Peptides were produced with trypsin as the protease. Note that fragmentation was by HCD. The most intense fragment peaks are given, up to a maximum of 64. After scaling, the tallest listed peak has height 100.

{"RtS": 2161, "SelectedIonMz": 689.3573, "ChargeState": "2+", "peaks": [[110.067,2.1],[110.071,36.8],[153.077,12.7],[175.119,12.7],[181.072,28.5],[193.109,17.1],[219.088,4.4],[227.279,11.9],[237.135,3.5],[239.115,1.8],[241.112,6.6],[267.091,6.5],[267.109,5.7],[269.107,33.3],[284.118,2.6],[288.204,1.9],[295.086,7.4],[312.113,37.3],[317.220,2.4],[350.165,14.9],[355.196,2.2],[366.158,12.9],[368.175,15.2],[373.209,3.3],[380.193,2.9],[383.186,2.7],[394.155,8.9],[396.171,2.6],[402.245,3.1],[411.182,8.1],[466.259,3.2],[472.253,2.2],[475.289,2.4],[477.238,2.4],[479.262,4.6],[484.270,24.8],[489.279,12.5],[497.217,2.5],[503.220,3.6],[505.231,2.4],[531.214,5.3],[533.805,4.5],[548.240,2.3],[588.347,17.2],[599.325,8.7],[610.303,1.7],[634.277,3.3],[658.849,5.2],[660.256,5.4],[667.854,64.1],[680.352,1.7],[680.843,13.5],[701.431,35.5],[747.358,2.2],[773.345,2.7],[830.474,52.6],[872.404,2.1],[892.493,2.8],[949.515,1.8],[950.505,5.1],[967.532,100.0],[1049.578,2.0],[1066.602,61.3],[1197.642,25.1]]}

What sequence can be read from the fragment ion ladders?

Since the precursor at m/z 689.3573 has charge 2+, its neutral mass is 1376.700 Da.

y ions: C-terminus first, starting mass water plus a proton (19.018):
y1 175.119: +156.101 = R
y2 288.204: +113.085 = L/I
y3 402.245: +114.041 = N
y4 489.279: +87.034 = S
y5 588.347: +99.068 = V
y6 701.431: +113.084 = L/I
y7 830.474: +129.043 = E
y8 967.532: +137.058 = H
y9 1066.602: +99.070 = V
y10 1197.642: +131.040 = M
From the end of the y ladder to the whole peptide (MH+): 180.07 = H with the terminal +43.01

In the b series, reading runs from the N-terminus and begins at a proton (1.007):
b1 181.072: +180.065 = H with the terminal +43.01
b2 312.113: +131.041 = M
b3 411.182: +99.069 = V
b4 548.240: +137.058 = H

It matches [Carbamyl]-HMVHELVSNLR, which is 1376.698 Da by calculation. These steps cannot tell L from I.

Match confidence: high
Matched peaks:
ion	m/z
Imm-H	110.071
a1	153.077
y1	175.119
b1	181.072
internal VH	237.135
internal HE-CO	239.115
internal HE	267.109
a2	284.118
y2	288.204
b2	312.113
internal MVH	368.175
internal HEL	380.193
a3	383.186
y3	402.245
b3	411.182
y4-NH3	472.253
internal VHEL	479.262
y8^2	484.270
y4	489.279
internal MVHE	497.217
y9^2	533.805
b4	548.240
y5	588.347
y10^2	599.325
precursor-H2O^2	680.352
precursor-NH3^2	680.843
y6	701.431
y7	830.474
y8-H2O	949.515
y8-NH3	950.505
y8	967.532
y9-NH3	1049.578
y9	1066.602
y10	1197.642